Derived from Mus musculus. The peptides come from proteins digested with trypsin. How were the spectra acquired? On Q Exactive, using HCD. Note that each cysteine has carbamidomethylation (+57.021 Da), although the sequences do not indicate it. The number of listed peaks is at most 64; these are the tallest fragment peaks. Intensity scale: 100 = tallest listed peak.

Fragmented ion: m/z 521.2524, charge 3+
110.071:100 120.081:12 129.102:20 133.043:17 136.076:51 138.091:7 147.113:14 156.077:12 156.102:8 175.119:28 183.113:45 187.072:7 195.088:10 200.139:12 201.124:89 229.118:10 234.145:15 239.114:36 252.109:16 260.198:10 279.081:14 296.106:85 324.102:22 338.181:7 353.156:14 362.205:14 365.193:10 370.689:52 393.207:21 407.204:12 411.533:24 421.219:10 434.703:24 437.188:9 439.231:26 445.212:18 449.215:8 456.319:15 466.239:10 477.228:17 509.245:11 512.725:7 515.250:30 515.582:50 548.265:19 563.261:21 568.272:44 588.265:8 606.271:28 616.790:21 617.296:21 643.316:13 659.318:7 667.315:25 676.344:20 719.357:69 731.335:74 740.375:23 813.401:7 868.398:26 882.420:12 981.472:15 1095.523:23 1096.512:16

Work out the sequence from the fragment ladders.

The precursor ion (m/z 521.2524, charge 3+) has a neutral mass of 1560.735 Da.

y series (read from the C-terminus; start 19.018, water plus a proton):
y1 175.119: +156.101 = R
y2 338.181: +163.062 = Y
y3 439.231: +101.050 = T
y4 568.272: +129.041 = E
y5 731.335: +163.063 = Y
y6 868.398: +137.063 = H
y7 981.472: +113.074 = L/I
y8 1095.523: +114.051 = N
Delta mass, final y ion to intact peptide (MH+): 466.22 = an unresolved gap

Partial sequence: {466.22}NLHYETYR. I and L are not distinguished.

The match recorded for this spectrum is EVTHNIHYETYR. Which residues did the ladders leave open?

Gap 466.22 -> EVTH (466.218)
Calculated mass 1560.732 Da; observed 1560.735 Da.

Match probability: 99%
Assigned peaks: Imm-H = 110.071; Imm-Y = 136.076; y1 = 175.119; a2 = 201.124; b2 = 229.118; internal TH = 239.114; internal HN = 252.109; y2 = 338.181; internal THN = 353.156; internal HNI = 365.193; b7-18(2+) = 407.204; y9(3+) = 411.533; y3-18 = 421.219; y6(2+) = 434.703; y3 = 439.231; y10(3+) = 445.212; b4-18 = 449.215; internal THNI = 466.239; parent-18(3+) = 515.250; parent-17(3+) = 515.582; y8(2+) = 548.265; b5-18 = 563.261; y4 = 568.272; y9(2+) = 616.790; y9(2+)+i = 617.296; y10(2+) = 667.315; b6-18 = 676.344; y5 = 731.335; b7-18 = 813.401; y6 = 868.398; y7 = 981.472; y8 = 1095.523